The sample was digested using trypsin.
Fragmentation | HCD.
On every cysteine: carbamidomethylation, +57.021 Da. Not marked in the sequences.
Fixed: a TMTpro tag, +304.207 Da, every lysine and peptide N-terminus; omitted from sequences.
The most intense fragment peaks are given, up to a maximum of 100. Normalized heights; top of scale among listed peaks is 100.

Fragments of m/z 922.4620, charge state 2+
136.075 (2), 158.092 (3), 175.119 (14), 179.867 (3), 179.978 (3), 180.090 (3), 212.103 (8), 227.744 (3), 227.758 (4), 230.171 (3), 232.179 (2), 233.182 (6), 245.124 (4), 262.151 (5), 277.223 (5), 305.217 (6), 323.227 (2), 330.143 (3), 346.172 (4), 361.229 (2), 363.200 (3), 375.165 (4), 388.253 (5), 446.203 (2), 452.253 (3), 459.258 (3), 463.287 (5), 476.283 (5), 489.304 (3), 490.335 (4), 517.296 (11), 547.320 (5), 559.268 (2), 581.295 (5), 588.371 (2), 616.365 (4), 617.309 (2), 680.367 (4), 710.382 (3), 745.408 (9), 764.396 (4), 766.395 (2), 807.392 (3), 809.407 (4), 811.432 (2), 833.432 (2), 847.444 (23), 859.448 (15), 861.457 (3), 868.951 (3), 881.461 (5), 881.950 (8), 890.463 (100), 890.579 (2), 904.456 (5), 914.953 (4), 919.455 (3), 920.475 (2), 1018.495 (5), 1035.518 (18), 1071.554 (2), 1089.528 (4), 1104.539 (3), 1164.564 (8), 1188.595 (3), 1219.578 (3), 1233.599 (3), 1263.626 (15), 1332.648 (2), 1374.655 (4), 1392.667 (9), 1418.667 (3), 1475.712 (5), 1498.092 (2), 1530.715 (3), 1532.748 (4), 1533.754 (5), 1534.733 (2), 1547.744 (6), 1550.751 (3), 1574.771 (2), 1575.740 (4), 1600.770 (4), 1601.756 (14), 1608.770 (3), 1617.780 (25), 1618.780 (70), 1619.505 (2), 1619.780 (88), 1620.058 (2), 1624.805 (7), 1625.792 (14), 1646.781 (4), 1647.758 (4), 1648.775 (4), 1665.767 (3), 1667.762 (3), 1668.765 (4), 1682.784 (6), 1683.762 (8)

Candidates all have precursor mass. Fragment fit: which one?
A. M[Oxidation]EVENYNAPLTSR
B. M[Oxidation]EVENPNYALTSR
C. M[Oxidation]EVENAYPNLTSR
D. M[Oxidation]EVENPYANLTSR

The answer is B.

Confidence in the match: almost certain, 99%
Assignments: 890.46 is precursor-CH4SO++ | 1035.52 is y9 | 859.45 is b5-CH4SO | 1263.63 is y11 | 175.12 is y1 | 517.30 is b2-CH4SO | 745.41 is b4-CH4SO | 1392.67 is y12 | 1164.56 is y10 | 305.22 is tag ion | 547.32 is y5 | 581.30 is b2 | 1018.50 is y9-NH3 | 904.46 is y8-NH3 | 476.28 is y4 | 262.15 is y2 | 1374.66 is y12-H2O | 616.37 is b3-CH4SO | 245.12 is y2-NH3 | 346.17 is y3-NH3 | 809.41 is b4 | 680.37 is b3 | 363.20 is y3 | 807.39 is y7-NH3 | 452.25 is b1 | 710.38 is y6 | 1233.60 is b8-CH4SO | 158.09 is y1-NH3 | 459.26 is y4-NH3 | 136.08 is immonium Y